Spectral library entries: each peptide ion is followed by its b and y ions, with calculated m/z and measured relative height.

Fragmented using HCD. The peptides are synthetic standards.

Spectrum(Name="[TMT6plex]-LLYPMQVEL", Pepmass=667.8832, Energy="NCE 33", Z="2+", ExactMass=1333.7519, peaks=[(132.102, 40, "y1"), (261.145, 40, "y2"), (343.254, 50, "b1"), (360.213, 30, "y3"), (456.338, 190, "b2"), (619.402, 999, "b3"), (716.454, 20, "b4"), (847.495, 410, "b5"), (975.553, 430, "b6"), (1074.622, 90, "b7"), (1203.665, 20, "b8")])

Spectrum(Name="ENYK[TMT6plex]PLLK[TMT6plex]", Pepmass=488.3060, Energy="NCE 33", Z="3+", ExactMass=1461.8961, peaks=[(244.093, 170, "b2"), (350.252, 210, "y4^2"), (376.276, 410, "y1"), (382.711, 20, "b4^2"), (407.156, 20, "b3"), (431.237, 30, "b5^2"), (487.779, 10, "b6^2"), (489.360, 819, "y2"), (528.881, 230, "y5^2"), (602.444, 180, "y3"), (610.413, 110, "y6^2"), (667.434, 10, "y7^2"), (699.497, 999, "y4"), (764.414, 140, "b4")])

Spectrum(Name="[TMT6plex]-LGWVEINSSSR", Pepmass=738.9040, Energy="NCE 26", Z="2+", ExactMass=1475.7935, peaks=[(175.119, 100, "y1"), (343.254, 430, "b1"), (400.276, 200, "b2"), (586.355, 200, "b3"), (663.342, 480, "y6"), (685.423, 360, "b4"), (792.385, 200, "y7"), (814.466, 669, "b5"), (891.453, 410, "y8"), (927.550, 250, "b6"), (1041.593, 210, "b7"), (1077.532, 250, "y9"), (1128.625, 190, "b8"), (1134.554, 999, "y10"), (1302.689, 240, "b10")])

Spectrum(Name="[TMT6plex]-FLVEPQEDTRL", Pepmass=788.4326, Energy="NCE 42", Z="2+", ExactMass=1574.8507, peaks=[(288.203, 60, "y2"), (377.239, 709, "b1"), (389.251, 999, "y3"), (490.323, 649, "b2"), (504.278, 70, "y4"), (589.391, 400, "b3"), (633.320, 10, "y5"), (718.434, 480, "b4"), (858.432, 310, "y7"), (943.545, 30, "b6"), (987.474, 40, "y8"), (1072.588, 10, "b7"), (1086.543, 90, "y9"), (1187.615, 40, "b8"), (1199.627, 60, "y10"), (1288.662, 20, "b9")])

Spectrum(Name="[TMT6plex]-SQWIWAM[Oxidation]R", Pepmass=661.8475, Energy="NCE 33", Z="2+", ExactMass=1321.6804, peaks=[(175.119, 919, "y1"), (317.202, 360, "b1"), (322.154, 20, "y2"), (393.191, 50, "y3"), (445.261, 400, "b2"), (579.271, 90, "y4"), (631.340, 769, "b3"), (692.355, 50, "y5"), (744.424, 999, "b4"), (878.434, 30, "y6"), (930.503, 310, "b5"), (1001.541, 280, "b6"), (1006.493, 20, "y7"), (1148.576, 30, "b7")])

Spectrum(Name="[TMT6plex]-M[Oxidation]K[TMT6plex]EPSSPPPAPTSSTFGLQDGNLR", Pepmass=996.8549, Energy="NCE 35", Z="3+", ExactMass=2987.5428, peaks=[(175.119, 180, "y1"), (288.203, 30, "y2"), (377.206, 20, "b1"), (402.246, 30, "y3"), (432.257, 260, "b3^2"), (459.267, 999, "y4"), (480.783, 40, "b4^2"), (524.299, 120, "b5^2"), (567.815, 330, "b6^2"), (574.294, 80, "y5"), (616.341, 110, "b7^2"), (664.868, 70, "b8^2"), (698.347, 30, "y13^2"), (702.353, 100, "y6"), (746.873, 80, "y14^2"), (748.913, 50, "b10^2"), (815.437, 70, "y7"), (830.918, 50, "y16^2"), (863.506, 110, "b3"), (872.458, 290, "y8"), (879.444, 400, "y17^2"), (891.479, 20, "b13^2"), (927.971, 120, "y18^2"), (1019.527, 220, "y9"), (1047.591, 80, "b5"), (1120.575, 170, "y10"), (1134.623, 230, "b6"), (1207.607, 170, "y11"), (1294.639, 220, "y12"), (1395.686, 170, "y13"), (1492.739, 719, "y14"), (1563.776, 180, "y15"), (1660.829, 480, "y16"), (1757.882, 240, "y17"), (1854.934, 80, "y18")])